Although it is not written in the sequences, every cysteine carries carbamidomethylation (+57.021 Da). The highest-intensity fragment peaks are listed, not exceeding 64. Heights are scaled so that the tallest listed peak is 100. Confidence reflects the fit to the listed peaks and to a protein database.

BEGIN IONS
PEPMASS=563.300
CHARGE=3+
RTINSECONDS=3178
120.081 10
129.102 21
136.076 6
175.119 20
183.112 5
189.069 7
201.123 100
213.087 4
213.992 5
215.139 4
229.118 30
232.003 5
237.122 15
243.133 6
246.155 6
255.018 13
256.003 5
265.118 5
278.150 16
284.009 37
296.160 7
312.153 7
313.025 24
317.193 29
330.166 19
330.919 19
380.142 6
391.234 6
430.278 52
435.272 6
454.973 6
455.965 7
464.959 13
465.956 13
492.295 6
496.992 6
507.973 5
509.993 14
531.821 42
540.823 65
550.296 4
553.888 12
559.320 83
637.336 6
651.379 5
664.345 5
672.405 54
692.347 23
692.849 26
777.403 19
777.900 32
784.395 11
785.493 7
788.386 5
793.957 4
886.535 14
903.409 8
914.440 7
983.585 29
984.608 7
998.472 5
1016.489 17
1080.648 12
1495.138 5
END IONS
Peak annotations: y1 (175.12) | y2 (246.16) | y3 (317.19) | y4 (430.28) | y5 (559.32) | y6 (672.41) | y7 (785.49) | y8 (886.54) | y9 (983.59) | y9^2 (492.30) | y10 (1080.65) | y10^2 (540.82) | b2 (229.12) | b3 (330.17) | b8 (903.41) | b9 (1016.49) | y10-H2O^2 (531.82) | b3-H2O (312.15) | a2 (201.12) | int DP (213.09) | int LT (215.14) | int TY-CO (237.12) | int LE (243.13) | int TY (265.12) | int PPT-H2O (278.15) | int PPT (296.16) | int TYD (380.14) | Y immonium (136.08)
Call: DLTYDPPTLLELAAR, probability 99%
Matched intensity: 62%
Backbone bonds with an ion: 12 of 14
Protein: Leucine-rich repeat-containing protein 58 (LRRC58, Q96CX6)
Protein's organism: Homo sapiens
Observed mass: 1686.878 Da
Order not shown by the fragments: D1-L2, Y4-D5

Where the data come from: Species of origin: Homo sapiens. Protease used: trypsin. Fragmentation was carried out by HCD.